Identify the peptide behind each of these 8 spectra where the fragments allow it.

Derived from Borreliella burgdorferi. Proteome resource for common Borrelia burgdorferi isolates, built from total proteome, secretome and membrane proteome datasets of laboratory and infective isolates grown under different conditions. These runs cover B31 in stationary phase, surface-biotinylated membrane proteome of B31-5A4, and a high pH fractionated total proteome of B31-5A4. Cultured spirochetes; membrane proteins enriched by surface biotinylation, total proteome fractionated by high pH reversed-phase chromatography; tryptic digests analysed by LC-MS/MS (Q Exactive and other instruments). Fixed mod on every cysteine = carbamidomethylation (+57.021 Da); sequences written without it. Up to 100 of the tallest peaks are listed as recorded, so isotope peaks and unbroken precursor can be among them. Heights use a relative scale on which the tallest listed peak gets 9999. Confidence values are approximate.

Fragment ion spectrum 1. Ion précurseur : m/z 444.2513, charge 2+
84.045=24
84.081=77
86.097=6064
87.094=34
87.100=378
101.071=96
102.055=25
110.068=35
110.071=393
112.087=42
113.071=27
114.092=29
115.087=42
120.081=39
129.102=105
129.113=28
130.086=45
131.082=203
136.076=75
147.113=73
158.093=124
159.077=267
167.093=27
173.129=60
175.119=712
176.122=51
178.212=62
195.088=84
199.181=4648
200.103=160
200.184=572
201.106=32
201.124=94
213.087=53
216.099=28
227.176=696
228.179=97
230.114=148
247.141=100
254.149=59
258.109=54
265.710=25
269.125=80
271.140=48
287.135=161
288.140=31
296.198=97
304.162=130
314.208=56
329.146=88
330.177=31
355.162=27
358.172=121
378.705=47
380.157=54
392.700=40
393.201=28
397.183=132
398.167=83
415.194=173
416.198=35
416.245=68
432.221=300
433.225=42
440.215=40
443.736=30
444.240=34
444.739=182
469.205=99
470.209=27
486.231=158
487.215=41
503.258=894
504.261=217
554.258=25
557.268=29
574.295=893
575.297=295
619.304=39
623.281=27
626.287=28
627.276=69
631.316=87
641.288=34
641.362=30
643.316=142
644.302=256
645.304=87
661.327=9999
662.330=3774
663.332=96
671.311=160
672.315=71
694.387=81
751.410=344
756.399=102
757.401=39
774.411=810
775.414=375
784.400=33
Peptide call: ILN[Deamidated]KNER (confidence 55%); or ILNKN[Deamidated]ER (confidence 40%)
Interpreted peaks (best match): immonium E-H2O at 84.045, immonium K-NH3 at 84.081, immonium L/I at 86.097, immonium L/I isotope at 87.100, immonium E at 102.055, immonium R-NH3 at 112.087, immonium R at 129.113, y1-NH3 at 158.093, y1 at 175.119, y1 isotope at 176.122, a2 at 199.181, a2 isotope at 200.184, b2 at 227.176, b2 isotope at 228.179, y2-NH3 at 287.135, y2-NH3 isotope at 288.140, y2 at 304.162, a3 at 314.208, internal-N[Deamidated]KN at 358.172, y6-H2O++ at 378.705, internal-N[Deamidated]KNE at 487.215, y5-H2O at 643.316, y5-NH3 at 644.302, y5-NH3 isotope at 645.304, y5 at 661.327, y5 isotope at 662.330, y5 2nd isotope at 663.332, y6-H2O at 756.399, y6-H2O isotope at 757.401, y6 at 774.411, y6 isotope at 775.414

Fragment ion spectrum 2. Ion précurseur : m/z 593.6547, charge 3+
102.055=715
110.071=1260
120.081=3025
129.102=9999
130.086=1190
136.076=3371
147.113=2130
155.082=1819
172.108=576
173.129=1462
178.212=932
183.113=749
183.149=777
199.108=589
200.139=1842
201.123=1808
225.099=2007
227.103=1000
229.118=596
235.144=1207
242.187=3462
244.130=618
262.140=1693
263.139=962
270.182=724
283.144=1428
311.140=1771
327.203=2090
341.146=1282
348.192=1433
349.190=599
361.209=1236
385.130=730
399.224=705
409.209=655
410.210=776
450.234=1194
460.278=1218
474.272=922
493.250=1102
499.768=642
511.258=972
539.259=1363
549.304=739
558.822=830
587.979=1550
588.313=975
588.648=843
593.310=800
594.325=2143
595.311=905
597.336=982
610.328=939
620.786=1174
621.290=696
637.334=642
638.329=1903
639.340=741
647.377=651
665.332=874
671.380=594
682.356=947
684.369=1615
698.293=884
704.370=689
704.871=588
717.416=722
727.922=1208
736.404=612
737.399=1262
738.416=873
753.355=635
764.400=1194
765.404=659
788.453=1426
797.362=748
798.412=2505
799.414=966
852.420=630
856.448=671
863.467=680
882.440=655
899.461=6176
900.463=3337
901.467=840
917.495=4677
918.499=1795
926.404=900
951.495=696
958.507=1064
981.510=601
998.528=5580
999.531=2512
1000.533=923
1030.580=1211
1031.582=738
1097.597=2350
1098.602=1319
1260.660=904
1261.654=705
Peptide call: unidentified

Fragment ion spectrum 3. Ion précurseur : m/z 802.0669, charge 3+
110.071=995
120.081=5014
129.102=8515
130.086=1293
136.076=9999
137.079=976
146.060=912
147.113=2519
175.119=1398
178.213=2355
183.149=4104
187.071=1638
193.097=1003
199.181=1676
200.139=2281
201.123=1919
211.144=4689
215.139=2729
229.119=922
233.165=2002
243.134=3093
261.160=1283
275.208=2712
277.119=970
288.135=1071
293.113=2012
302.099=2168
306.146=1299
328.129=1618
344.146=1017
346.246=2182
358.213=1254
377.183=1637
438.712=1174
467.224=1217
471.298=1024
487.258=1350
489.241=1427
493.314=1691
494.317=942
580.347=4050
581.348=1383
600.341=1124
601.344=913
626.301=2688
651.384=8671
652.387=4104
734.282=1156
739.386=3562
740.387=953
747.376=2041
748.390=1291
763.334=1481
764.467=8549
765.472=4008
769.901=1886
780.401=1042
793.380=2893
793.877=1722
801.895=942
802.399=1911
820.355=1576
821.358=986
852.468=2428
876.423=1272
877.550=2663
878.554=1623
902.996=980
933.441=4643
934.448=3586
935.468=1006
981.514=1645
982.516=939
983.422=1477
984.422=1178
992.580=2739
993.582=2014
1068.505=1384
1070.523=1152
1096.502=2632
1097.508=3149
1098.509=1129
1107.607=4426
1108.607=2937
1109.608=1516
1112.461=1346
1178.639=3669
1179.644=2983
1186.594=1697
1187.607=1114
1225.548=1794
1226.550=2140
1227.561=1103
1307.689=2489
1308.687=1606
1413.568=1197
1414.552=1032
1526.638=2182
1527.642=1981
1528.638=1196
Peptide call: IPIFEM[Oxidation]EGYEADDLLASFAKK selected as M+1 (confidence 98%)
Explained intensity: 74% | Stretches of unproven order: I1-P2, I3-F4
Interpreted peaks: immonium F at 120.081, y1-H2O at 129.102, y1-NH3 at 130.086, immonium Y at 136.076, immonium Y isotope at 137.079, y1 at 147.113, a2 at 183.149, internal-EG at 187.071, internal-AK at 200.139, internal-DL-CO at 201.123, b2 at 211.144, internal-DL at 229.119, internal-IF-CO at 233.165, internal-IF at 261.160, y2 at 275.208, internal-FE at 277.119, internal-ASF-H2O at 288.135, internal-YE at 293.113, internal-ADD at 302.099, internal-ASF at 306.146, internal-DDL at 344.146, y3 at 346.246, internal-PIF at 358.213, internal-ASFA at 377.183, b4 at 471.298, internal-PIFE at 487.258, y4 at 493.314, y4 isotope at 494.317, y5 at 580.347, y5 isotope at 581.348, b5 at 600.341, b5 isotope at 601.344, y6 at 651.384, y6 isotope at 652.387, b6 at 747.376, b6 isotope at 748.390, internal-PIFEM[Oxidation]E at 763.334, y7 at 764.467, y7 isotope at 765.472, precursor-CH4SO+++ at 780.401, b7 at 876.423, y8 at 877.550, y8 isotope at 878.554, b8 at 933.441, b8 isotope at 934.448, y9 at 992.580, y9 isotope at 993.582, a9 at 1068.505, b9 at 1096.502, b9 isotope at 1097.508, b9 2nd isotope at 1098.509, y10 at 1107.607, y10 isotope at 1108.607, y10 2nd isotope at 1109.608, y11 at 1178.639, y11 isotope at 1179.644, b10 at 1225.548, b10 isotope at 1226.550, b10 2nd isotope at 1227.561, y12 at 1307.689, y12 isotope at 1308.687, b13 at 1526.638, b13 isotope at 1527.642, b13 2nd isotope at 1528.638

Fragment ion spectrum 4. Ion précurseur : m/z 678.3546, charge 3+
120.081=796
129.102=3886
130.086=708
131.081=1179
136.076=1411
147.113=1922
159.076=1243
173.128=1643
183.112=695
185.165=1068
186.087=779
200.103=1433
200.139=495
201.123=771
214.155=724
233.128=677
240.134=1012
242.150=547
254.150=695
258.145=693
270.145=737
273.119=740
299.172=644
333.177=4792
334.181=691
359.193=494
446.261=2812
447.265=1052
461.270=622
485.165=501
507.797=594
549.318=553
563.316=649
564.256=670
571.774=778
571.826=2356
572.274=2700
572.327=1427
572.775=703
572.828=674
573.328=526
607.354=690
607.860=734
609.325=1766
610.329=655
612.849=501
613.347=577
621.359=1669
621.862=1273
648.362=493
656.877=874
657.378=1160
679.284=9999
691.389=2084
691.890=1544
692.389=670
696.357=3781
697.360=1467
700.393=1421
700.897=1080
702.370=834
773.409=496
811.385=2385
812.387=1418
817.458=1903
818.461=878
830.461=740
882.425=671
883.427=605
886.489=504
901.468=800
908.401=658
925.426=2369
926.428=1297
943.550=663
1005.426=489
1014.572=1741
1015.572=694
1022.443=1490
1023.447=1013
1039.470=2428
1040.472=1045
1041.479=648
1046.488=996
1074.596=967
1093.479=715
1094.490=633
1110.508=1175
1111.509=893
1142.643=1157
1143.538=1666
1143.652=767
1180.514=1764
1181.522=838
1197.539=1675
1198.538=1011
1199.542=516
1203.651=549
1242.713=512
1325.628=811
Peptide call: KITTKEEIAQVASISANND selected as M+1 (confidence 40%); or KITTKEEIAQVASISANN[Deamidated]D (confidence 35%); or KITTKEEIAQVASISAN[Deamidated]ND (confidence 15%)
Interpreted peaks (best match): b9++ at 507.797, b10-NH3++ at 563.316, b10++ at 571.826, b10++ isotope at 572.327, b10++ 2nd isotope at 572.828, b10++ 3rd isotope at 573.328, b11-NH3++ at 612.849, b11-NH3++ isotope at 613.347, b11++ at 621.359, b11++ isotope at 621.862, b12-NH3++ at 648.362, b12++ at 656.877, b12++ isotope at 657.378, b13-H2O++ at 691.389, b13-H2O++ isotope at 691.890, b13-H2O++ 2nd isotope at 692.389, b13++ at 700.393, b13++ isotope at 700.897, b7 at 830.461, b8 at 943.550, b9 at 1014.572, b9 isotope at 1015.572, b10 at 1142.643, b10 isotope at 1143.652

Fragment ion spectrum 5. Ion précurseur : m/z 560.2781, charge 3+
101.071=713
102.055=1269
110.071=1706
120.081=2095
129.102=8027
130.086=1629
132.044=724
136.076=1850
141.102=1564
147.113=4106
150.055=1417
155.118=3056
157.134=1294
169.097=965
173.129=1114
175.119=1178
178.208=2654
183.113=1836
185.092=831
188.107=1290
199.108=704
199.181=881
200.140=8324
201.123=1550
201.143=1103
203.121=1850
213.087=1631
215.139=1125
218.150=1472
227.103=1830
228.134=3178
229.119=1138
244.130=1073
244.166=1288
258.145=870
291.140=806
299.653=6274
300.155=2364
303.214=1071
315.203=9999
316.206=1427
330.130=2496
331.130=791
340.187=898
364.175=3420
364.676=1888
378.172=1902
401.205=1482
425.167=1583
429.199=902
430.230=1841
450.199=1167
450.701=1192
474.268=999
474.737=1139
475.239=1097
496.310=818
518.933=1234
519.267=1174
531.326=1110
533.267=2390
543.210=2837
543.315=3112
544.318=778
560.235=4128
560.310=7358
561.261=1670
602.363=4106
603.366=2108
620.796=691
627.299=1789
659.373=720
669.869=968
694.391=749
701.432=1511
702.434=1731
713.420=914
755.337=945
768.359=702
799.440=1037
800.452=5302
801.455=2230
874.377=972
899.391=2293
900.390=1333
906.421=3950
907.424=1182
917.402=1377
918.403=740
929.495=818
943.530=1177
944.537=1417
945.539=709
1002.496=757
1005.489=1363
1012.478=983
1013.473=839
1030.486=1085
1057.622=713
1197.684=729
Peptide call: KKLEN[Deamidated]EN[Deamidated]FLMN[Deamidated]APK (confidence 85%)
Precursor mass error: -9.5 ppm | Explained intensity: 18% | Stretches of unproven order: L3-F8, L9-M10
Interpreted peaks: immonium E at 102.055, immonium F at 120.081, b2++ at 129.102, y1-NH3 at 130.086, y1 at 147.113, y2 at 244.166, y3 at 315.203, y3 isotope at 316.206, y4 at 430.230, b8 at 1005.489

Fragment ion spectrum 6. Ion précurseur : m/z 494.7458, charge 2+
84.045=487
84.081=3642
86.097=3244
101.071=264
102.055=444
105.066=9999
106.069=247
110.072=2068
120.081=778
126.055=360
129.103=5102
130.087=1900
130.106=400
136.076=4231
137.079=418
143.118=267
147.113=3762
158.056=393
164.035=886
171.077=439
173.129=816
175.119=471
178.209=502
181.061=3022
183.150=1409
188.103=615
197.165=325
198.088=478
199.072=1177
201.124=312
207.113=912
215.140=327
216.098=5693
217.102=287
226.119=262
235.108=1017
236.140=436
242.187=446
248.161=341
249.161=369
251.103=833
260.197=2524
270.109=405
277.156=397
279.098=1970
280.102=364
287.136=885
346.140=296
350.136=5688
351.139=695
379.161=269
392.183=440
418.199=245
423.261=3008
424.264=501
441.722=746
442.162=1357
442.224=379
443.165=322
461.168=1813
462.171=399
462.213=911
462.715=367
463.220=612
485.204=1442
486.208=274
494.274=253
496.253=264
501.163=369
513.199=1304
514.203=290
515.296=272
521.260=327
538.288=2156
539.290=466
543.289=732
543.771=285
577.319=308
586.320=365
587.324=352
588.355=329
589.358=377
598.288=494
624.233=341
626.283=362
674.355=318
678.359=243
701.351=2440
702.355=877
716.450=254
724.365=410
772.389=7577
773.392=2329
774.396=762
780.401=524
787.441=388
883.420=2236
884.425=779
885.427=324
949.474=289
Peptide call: SQAYN[Deamidated]YLK selected as M+1 (confidence 99%)
Explained intensity: 61% | Stretches of unproven order: S1-Q2
Interpreted peaks: immonium Q-NH3 at 84.045, immonium K-NH3 at 84.081, immonium L/I at 86.097, immonium Q at 101.071, y1-H2O at 129.103, y1-NH3 at 130.087, y1-H2O isotope at 130.106, immonium Y at 136.076, immonium Y isotope at 137.079, y1 at 147.113, a2 at 188.103, b2-H2O at 198.088, b2-NH3 at 199.072, b2 at 216.098, b2 isotope at 217.102, y2-H2O at 242.187, y2 at 260.197, b3-NH3 at 270.109, b3 at 287.136, internal-AYN[Deamidated] at 350.136, internal-AYN[Deamidated] isotope at 351.139, internal-N[Deamidated]YL at 392.183, y3 at 423.261, y3 isotope at 424.264, internal-YN[Deamidated]Y at 442.162, internal-YN[Deamidated]Y isotope at 443.165, internal-AYN[Deamidated]Y at 513.199, internal-AYN[Deamidated]Y isotope at 514.203, y4-NH3 at 521.260, y4 at 538.288, y4 isotope at 539.290, y5 at 701.351, y5 isotope at 702.355, y6 at 772.389, y6 isotope at 773.392, y6 2nd isotope at 774.396, y7-NH3 at 883.420, y7-NH3 isotope at 884.425, y7-NH3 2nd isotope at 885.427

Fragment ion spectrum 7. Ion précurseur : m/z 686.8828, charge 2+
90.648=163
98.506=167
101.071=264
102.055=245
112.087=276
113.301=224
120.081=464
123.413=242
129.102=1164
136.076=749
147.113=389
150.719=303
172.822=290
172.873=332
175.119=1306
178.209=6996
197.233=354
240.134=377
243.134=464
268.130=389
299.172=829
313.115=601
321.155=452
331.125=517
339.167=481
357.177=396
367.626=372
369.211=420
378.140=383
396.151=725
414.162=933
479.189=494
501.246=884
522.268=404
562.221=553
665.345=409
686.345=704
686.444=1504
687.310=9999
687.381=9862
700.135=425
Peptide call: unidentified

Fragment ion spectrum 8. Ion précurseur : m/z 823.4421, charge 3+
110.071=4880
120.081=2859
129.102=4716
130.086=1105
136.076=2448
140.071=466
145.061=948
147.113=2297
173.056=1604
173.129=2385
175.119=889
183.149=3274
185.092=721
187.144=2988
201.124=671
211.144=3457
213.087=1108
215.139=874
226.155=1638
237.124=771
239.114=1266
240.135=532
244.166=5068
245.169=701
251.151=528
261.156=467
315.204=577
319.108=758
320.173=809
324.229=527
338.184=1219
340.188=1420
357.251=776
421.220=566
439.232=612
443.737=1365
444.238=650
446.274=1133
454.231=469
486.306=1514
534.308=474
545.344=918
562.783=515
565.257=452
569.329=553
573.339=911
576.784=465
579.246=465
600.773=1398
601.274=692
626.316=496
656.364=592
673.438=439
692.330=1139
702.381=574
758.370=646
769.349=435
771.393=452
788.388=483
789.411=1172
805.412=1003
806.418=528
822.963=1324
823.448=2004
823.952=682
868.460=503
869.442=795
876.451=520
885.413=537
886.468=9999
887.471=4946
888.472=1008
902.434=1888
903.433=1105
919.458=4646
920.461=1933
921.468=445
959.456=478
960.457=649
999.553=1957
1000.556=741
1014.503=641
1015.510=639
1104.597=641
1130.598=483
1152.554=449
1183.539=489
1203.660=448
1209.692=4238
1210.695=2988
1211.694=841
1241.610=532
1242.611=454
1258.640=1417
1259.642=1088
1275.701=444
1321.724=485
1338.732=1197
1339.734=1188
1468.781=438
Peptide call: no peptide assigned